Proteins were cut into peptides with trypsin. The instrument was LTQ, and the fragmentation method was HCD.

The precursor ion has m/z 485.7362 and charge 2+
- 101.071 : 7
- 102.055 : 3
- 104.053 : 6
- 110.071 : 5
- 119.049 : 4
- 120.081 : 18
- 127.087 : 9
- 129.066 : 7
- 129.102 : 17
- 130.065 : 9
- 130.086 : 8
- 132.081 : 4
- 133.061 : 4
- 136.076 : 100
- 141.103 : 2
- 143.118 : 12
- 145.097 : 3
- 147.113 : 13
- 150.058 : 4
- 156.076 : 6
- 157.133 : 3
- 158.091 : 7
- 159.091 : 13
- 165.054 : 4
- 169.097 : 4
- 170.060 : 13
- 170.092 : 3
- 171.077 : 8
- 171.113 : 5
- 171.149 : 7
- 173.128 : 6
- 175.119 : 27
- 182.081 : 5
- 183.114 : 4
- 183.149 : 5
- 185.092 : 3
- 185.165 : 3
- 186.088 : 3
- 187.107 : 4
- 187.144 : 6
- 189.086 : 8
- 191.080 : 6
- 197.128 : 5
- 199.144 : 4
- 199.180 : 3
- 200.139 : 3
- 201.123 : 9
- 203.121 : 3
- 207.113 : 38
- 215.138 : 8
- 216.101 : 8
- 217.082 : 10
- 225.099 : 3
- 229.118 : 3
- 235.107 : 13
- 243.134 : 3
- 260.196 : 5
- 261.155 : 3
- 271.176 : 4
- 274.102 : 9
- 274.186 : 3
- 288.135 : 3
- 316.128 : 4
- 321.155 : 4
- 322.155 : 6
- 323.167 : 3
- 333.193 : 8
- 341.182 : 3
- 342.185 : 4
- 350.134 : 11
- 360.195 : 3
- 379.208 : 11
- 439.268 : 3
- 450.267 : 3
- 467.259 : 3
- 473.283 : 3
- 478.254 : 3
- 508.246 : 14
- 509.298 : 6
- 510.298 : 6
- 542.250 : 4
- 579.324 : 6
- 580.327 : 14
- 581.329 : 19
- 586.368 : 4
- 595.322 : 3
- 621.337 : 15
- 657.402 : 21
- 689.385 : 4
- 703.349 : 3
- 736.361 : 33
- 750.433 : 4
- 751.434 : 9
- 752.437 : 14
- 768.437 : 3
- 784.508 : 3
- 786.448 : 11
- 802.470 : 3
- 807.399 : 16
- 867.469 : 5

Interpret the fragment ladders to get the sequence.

Precursor m/z 485.7362 at 2+ works out to 969.458 Da neutral mass.

For the y series, read from the C-terminus and start from water plus a proton (19.018):
y1 175.119: +156.101 = R
y3 379.208: +204.089 = a mass that would fit F + G
y4 508.246: +129.038 = E
y5 621.337: +113.091 = L/I
y6 736.361: +115.024 = D
y7 807.399: +71.038 = A
Between the last y ion and the whole peptide (MH+): 163.07 = Y

The b series is read from the N-terminus and starts from a proton (1.007):
b2 235.107: +234.100 = a mass that would fit A + Y, or F + S, or H + P
b3 350.134: +115.027 = D

So far the sequence reads YADLE<204.089>R, with masses in place of the unread parts. L stands for leucine or isoleucine, which have the same mass.

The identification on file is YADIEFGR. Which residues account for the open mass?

204.089: FG, 204.090 by calculation
Total: 969.456 Da calculated, 969.458 Da from the precursor.

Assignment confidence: near certain
Identified fragments:
136.076: Y immonium
207.113: a2
736.361: y6
175.119: y1
120.081: F immonium
807.399: y7
621.337: y5
508.246: y4
235.107: b2
350.134: b3
379.208: y3
158.091: y1-NH3
102.055: E immonium